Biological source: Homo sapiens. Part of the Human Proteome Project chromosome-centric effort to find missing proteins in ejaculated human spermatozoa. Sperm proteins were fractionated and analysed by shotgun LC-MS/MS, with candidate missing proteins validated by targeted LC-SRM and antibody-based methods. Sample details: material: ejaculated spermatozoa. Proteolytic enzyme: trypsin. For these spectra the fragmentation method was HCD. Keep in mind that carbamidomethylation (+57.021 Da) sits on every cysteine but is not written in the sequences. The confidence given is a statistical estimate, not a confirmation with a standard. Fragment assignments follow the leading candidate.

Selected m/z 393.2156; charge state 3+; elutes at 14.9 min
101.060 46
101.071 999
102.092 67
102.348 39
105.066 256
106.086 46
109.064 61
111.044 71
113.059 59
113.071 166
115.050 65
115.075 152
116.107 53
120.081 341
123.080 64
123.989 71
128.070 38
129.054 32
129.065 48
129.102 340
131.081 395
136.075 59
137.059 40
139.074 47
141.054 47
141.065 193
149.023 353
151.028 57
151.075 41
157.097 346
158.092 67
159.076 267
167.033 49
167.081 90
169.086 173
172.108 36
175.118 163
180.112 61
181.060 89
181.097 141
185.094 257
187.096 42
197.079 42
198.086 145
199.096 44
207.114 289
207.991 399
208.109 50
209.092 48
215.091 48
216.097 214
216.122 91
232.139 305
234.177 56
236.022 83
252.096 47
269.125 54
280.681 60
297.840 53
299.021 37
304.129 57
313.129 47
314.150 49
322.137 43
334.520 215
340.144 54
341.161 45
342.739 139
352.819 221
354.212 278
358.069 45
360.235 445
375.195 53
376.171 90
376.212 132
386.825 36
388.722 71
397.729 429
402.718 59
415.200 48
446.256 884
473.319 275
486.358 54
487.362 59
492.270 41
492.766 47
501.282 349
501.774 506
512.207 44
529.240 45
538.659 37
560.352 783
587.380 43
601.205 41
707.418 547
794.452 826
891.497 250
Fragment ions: y1 (175.118); y2 (232.139); y3 (360.235); y4 (473.319); y5 (560.352); y5^2+ (280.681); y6 (707.418); y6^2+ (354.212); y7 (794.452); y7^2+ (397.729); y8 (891.497); y8^2+ (446.256); y8^3+ (297.840); b2 (159.076); y1-NH3 (158.092); y3-NH3^2+ (172.108); y7-H2O^2+ (388.722); y9-H2O^2+ (501.282); y9-NH3^2+ (501.774); b2-H2O (141.065); b3-H2O (269.125); a2 (131.081); int(PS-CO) (157.097); int(PS-H2O) (167.081); int(PS) (185.094); int(SQ-H2O) (198.086); int(SQ) (216.097); int(SFS-H2O) (304.129); int(SFS) (322.137); immonium Q (101.071); immonium F (120.081)
Candidates:
#1 ASQPSFSIKGR [firm, 99%]
PTMs: none
Elemental formula: C51H84N16O16
Precursor error: -0.1 ppm
Explained intensity: 63%
From protein: Ciliary microtubule associated protein 1A (CIMAP1A, Q96PU9)
Residues: 156-166
Organism: Homo sapiens
Precursor neutral mass: 1176.625 Da
Order not fixed by the main ion series: A1-S2